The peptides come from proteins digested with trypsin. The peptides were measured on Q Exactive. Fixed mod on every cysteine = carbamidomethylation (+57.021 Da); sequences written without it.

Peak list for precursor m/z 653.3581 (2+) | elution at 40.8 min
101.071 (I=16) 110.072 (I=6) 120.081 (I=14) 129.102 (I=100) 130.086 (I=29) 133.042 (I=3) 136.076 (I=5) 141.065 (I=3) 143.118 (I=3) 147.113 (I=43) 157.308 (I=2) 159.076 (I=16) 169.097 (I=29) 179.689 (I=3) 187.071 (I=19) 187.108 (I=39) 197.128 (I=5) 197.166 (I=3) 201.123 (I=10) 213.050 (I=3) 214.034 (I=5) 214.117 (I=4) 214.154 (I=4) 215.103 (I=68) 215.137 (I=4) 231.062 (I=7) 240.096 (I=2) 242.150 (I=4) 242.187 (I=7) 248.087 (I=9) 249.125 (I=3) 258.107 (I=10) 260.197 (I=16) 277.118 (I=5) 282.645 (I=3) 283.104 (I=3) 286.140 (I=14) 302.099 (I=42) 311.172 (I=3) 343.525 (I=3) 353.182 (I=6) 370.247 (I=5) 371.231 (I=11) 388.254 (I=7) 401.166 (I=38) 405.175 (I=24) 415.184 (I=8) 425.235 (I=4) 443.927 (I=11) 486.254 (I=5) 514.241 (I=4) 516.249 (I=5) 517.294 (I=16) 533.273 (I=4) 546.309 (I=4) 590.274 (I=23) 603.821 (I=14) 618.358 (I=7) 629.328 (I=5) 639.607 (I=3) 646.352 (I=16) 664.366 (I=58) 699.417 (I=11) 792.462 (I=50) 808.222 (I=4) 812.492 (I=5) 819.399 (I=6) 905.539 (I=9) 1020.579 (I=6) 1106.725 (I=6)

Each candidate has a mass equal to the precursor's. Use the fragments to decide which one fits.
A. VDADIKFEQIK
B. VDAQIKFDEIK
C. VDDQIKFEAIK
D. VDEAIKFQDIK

(A)

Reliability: near certain
Labelled peaks: 101.07 [immonium Q], 120.08 [immonium F], 129.10 [y1-18], 130.09 [y1-17], 147.11 [y1], 159.08 [internal DA-28], 187.07 [internal DA], 187.11 [a2], 214.15 [internal QI-28], 215.10 [b2], 240.10 [internal EQ-18], 242.15 [internal QI], 242.19 [y2-18], 249.13 [internal FE-28], 258.11 [internal EQ], 260.20 [y2], 277.12 [internal FE], 286.14 [b3], 302.10 [internal DAD], 370.25 [y3-18], 371.23 [y3-17], 388.25 [y3], 401.17 [b4], 405.18 [internal FEQ], 415.18 [internal DADI], 517.29 [y4], 533.27 [internal KFEQ], 546.31 [y9^2], 603.82 [y10^2], 646.35 [y5-18], 664.37 [y5], 792.46 [y6], 905.54 [y7], 1020.58 [y8]